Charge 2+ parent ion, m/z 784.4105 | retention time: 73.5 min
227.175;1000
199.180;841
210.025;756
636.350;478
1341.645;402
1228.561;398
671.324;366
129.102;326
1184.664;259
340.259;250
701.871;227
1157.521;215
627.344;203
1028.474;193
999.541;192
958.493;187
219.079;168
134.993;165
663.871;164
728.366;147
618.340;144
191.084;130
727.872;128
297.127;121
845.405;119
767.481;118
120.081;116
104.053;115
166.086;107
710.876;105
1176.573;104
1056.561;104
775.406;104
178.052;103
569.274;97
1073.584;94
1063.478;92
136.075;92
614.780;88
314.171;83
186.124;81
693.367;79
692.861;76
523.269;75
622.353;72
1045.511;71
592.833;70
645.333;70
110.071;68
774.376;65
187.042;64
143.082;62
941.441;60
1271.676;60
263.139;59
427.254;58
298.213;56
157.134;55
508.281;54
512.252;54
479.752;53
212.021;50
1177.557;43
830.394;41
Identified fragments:
166.086,y1 +F
297.127,y2 +M
512.252,y4 +KS
569.274,y5 +G
941.441,y8 +RSE
1028.474,y9 +S
1157.521,y10 +E
1228.561,y11 +A
614.780,y11^2
1341.645,y12 +L
671.324,y12^2
727.872,y13^2 +L
227.175,b2 +LL
340.259,b3 +L
999.541,b9
1056.561,b10 +G
1184.664,b11 +K
592.833,b11^2
636.350,b12^2 +S
701.871,b13^2 +M
627.344,b12-H2O^2
692.861,b13-H2O^2
199.180,a2
775.406,parent-H2O^2
186.124,internal GK
191.084,internal SM-CO
219.079,internal SM
298.213,internal LLA
314.171,internal LAE
427.254,internal LLAE
104.053,imm. M
120.081,imm. F
693.367,b13-H2O^2+i
Leading candidate: LLLAESRSEGKSMF
Confidence: 99%
Precursor error: -0.7 ppm; Matched intensity: 65%; Bond coverage: 11 of 13; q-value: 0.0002; From protein: Surfeit locus protein 4 (SURF4, O15260); Position in protein: 129-142

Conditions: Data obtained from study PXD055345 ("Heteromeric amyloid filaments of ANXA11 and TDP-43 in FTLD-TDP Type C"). The sample material stems from Homo sapiens. Sample details: material: prefrontal cortex, sarkosyl-insoluble filament extract; clinical group: FTLD-TDP type C; extract: sarkosyl-insoluble, chymotrypsin digest; fraction: 4. Cleavage enzyme: chymotrypsin. The peptide ions were fragmented by HCD; the mass spectrometer was Q Exactive Plus.